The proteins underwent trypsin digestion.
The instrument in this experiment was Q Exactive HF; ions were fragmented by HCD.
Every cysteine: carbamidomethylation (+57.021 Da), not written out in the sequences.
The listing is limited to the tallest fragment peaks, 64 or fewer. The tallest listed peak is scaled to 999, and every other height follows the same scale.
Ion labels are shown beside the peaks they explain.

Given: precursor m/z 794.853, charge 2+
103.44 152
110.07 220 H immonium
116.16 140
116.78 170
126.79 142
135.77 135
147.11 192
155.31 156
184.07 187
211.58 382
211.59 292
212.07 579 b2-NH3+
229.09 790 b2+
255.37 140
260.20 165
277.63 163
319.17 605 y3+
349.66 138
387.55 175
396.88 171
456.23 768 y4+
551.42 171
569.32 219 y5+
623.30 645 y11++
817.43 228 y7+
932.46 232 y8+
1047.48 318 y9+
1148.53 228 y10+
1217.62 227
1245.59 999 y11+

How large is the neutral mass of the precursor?
Mass (neutral) 1587.691 Da, computed as (m/z − 1.00728) × 2.

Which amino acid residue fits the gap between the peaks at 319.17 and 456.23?
It works out to 137.06, which fits histidine (H) (residue mass 137.06).

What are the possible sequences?
  NNDPTDDFTLHSGR (0.99)